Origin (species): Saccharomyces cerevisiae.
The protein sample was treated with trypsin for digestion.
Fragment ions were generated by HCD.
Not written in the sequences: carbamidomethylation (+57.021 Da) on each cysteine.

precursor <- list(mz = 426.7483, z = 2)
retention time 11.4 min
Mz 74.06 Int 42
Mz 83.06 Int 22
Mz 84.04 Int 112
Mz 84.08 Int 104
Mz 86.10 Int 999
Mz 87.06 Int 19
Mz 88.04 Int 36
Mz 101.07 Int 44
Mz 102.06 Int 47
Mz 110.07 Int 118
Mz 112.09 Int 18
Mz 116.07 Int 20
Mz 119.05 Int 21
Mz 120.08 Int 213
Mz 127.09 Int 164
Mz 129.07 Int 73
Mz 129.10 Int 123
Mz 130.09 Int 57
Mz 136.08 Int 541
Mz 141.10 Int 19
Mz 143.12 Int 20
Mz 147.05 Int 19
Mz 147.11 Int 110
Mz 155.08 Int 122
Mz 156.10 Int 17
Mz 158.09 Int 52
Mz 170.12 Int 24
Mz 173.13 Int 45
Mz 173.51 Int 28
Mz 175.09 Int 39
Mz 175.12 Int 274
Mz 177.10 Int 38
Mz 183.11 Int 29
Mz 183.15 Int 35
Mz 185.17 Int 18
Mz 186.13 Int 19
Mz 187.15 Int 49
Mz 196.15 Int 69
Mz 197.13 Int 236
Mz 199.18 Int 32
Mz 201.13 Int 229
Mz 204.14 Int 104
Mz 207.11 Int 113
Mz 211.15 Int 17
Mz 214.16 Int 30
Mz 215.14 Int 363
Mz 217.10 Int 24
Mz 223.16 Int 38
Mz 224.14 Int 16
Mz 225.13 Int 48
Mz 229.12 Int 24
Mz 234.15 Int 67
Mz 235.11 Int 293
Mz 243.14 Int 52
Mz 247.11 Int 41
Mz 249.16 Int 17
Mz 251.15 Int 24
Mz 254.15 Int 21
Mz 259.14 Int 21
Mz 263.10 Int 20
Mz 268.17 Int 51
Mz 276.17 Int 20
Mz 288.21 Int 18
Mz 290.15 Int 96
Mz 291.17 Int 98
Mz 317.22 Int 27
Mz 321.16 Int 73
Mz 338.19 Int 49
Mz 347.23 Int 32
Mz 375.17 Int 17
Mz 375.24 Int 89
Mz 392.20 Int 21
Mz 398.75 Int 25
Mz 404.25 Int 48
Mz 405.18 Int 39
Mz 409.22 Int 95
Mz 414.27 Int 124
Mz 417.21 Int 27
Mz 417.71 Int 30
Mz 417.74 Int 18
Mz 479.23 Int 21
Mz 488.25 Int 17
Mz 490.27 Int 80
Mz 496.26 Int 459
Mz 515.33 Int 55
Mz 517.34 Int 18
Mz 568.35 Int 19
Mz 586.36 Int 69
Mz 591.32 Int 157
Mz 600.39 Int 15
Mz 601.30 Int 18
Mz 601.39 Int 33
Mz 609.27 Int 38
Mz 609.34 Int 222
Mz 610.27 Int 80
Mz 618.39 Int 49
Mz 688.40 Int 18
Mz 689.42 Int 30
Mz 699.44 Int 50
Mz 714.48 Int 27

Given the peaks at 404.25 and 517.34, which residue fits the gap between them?
Measured gap 113.09 versus residue mass 113.08: a match to leucine or isoleucine (L/I).

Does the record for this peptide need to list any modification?
None.

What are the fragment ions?
147.11 is y1, 204.14 is y2, 291.17 is y3, 404.25 is y4, 517.34 is y5, 618.39 is y6, 689.42 is y7, 235.11 is b2, 129.10 is y1-H2O, 130.09 is y1-NH3, 186.13 is y2-H2O, 217.10 is b2-H2O, 207.11 is a2, 417.74 is precursor-H2O^2, 74.06 is imm T, 84.08 is imm K-NH3, 86.10 is imm L/I, 136.08 is imm Y

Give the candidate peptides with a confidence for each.
YATLISGK
Probability correct: 0.99
Alternative assignments: none close
Apparently also in the isolation window: GPLATPIGK, 2+, precursor 427.26. Ions: 155.08 is b2, 268.17 is b3, 317.22 is y3, 414.27 is y4, 515.33 is y5, 586.36 is y6, 699.44 is y7